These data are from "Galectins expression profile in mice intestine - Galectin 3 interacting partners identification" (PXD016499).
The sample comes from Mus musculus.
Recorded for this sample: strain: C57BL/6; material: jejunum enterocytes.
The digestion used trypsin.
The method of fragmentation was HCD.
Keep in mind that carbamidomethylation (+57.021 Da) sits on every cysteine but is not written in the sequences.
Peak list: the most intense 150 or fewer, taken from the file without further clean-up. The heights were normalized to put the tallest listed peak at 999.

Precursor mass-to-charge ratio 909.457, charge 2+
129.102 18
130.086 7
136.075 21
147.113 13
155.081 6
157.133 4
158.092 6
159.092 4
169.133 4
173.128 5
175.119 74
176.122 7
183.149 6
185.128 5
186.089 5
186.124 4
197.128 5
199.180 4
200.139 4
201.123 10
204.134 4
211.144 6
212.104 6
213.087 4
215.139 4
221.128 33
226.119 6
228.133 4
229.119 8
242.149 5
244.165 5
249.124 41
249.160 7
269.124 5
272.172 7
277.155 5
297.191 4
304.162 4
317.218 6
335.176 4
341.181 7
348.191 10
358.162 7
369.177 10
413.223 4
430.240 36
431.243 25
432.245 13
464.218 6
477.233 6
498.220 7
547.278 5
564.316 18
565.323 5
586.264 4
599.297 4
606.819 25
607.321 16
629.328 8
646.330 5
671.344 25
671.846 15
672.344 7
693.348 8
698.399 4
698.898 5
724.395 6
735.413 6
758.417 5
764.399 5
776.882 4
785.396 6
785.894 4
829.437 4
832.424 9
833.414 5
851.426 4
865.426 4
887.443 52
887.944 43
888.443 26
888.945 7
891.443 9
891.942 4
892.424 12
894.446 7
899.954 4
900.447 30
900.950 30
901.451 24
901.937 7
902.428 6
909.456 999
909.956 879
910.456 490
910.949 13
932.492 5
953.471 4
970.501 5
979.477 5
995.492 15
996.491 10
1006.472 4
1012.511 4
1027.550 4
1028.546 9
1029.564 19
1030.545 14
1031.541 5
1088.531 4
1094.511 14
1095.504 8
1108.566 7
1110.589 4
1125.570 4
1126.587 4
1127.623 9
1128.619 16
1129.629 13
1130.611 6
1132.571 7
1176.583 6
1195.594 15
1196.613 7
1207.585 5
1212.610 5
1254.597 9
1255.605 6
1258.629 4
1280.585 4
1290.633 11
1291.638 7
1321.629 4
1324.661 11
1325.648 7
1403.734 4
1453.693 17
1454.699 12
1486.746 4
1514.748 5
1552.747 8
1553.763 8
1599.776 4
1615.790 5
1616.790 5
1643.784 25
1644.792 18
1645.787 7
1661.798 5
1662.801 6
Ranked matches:
1. TFVEESIYREFLER, 0.99
Mods: none
Chemical formula: C83H124N20O26
Source protein: Aldehyde dehydrogenase X, mitochondrial (Aldh1b1, Q9CZS1)
Protein's organism: Mus musculus
What each peak is: immonium Y at 136.075, y1-17 at 158.092, internal SI-28 at 173.128, y1 at 175.119, y1 isotope at 176.122, internal SI at 201.123, a2 at 221.128, internal VE at 229.119, b2 at 249.124, internal IY-28 at 249.160, internal IY at 277.155, y2 at 304.162, b3 at 348.191, internal VEE at 358.162, b4 at 477.233, y4-17 at 547.278, y4 at 564.316, y4 isotope at 565.323, y9^2 at 606.819, y9^2 isotope at 607.321, y10^2 at 671.344, y10^2 isotope at 671.846, y10^2 2nd isotope at 672.344, y5 at 693.348, y12-17^2 at 776.882, y12^2 at 785.396, y12^2 isotope at 785.894, y6-17 at 832.424, p-18^2 at 900.447, p-18^2 isotope at 900.950, p-18^2 2nd isotope at 901.451, p^2 at 909.456, p^2 isotope at 909.956, p^2 2nd isotope at 910.456, y7-17 at 995.492, y7-17 isotope at 996.491, y7 at 1012.511, y8-17 at 1108.566, b9 at 1125.570, y9-17 at 1195.594, b10 at 1254.597, b10 isotope at 1255.605, y10-17 at 1324.661, y11-17 at 1453.693, y11-17 isotope at 1454.699, a12 at 1486.746, b12 at 1514.748, y12-17 at 1552.747, y12-17 isotope at 1553.763, a13 at 1615.790, a13 isotope at 1616.790, b13 at 1643.784, b13 isotope at 1644.792, b13 2nd isotope at 1645.787